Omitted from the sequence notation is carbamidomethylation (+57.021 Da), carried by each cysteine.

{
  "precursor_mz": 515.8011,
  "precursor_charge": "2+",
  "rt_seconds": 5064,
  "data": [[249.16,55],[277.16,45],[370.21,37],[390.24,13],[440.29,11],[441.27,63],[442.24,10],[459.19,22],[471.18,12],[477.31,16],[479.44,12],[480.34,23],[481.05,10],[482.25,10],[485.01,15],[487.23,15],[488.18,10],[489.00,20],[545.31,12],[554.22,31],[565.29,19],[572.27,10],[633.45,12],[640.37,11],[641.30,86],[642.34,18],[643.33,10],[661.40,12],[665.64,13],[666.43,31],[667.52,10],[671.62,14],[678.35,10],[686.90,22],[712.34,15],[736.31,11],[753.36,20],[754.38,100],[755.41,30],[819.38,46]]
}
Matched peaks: 754.38 y7, 641.30 y6, 441.27 y4, 249.16 a2, 277.16 b2, 370.21 y3, 554.22 y5, 755.41 y7+i, 459.19 b4-H2O, 642.34 y6+i, 477.31 b4, 390.24 b3, 661.40 b6, 572.27 b5-H2O, 442.24 y4+i
Peptide call: YLLSLAGQR(+10)
Assignment confidence: near certain, 99%
Precursor error: +2.9 ppm | Backbone bonds with an ion: 5 of 8 | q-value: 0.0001 | Organism: Homo sapiens | Residues the ladder does not order: Y1-L2, G7-R9

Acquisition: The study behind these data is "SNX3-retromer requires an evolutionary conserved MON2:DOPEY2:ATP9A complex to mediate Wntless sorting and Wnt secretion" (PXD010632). Organism(s): Homo sapiens. Sample details: strain: RPE-1; material: cell lysate; extract: GFP nanotrap immunoprecipitation; silac channels: GFP (light), GFP-SNX3 (medium), GFP-SNX12 (heavy). The proteins had been digested by trypsin. Which instrument and fragmentation? LTQ Orbitrap Velos and CID. The fragment scans are low resolution (about ±0.5 m/z).